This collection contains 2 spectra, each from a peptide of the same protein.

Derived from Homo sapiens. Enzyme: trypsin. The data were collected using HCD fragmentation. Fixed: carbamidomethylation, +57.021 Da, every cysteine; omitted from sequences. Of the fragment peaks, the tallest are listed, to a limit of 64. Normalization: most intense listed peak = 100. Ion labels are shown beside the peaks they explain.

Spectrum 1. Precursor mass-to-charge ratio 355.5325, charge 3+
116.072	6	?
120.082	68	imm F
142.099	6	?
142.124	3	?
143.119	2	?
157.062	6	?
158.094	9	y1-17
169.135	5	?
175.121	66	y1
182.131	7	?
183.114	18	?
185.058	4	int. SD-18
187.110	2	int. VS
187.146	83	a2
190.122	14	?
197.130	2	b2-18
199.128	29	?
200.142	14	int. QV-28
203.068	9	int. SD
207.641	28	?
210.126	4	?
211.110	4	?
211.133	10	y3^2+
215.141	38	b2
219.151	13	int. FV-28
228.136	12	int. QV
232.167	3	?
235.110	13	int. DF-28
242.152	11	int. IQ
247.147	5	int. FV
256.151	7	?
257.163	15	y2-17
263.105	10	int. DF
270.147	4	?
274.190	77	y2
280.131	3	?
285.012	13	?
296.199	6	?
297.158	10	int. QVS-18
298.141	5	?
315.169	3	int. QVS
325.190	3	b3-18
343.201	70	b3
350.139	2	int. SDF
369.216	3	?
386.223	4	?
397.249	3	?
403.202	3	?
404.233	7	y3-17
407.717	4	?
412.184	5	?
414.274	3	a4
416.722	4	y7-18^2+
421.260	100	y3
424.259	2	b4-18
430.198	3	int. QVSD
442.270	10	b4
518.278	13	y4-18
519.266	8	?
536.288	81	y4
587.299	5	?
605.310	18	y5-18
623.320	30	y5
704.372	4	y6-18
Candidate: TIQVSDFVR
Conf.: near certain, 99%

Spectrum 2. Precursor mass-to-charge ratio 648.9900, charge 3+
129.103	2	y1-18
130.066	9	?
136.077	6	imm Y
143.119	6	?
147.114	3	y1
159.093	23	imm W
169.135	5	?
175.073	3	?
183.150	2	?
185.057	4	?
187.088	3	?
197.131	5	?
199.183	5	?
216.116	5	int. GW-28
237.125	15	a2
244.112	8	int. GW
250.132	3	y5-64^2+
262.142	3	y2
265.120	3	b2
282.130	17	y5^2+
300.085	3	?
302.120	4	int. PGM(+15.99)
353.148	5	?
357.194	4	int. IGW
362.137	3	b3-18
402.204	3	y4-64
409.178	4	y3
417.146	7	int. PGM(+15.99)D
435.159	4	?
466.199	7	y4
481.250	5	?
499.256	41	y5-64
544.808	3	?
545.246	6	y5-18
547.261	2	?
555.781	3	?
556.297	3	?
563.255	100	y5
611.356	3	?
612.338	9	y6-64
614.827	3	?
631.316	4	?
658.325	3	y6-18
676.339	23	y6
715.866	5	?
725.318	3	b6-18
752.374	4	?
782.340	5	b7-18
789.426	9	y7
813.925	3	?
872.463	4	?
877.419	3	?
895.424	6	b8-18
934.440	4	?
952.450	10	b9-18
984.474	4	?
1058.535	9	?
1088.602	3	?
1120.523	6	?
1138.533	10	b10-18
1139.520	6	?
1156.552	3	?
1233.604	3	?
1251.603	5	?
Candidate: TYDTYVGIGWLIPGM(+15.99)DK
Conf.: near certain, 99%

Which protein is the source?
Peptidyl-prolyl cis-trans isomerase FKBP9 (FKBP9, O95302).

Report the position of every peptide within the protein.
TIQVSDFVR (162-170), TYDTYVGIGWLIPGMDK (192-208).

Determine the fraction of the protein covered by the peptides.
The peptides include 26 of the 570 residues of the protein (5%).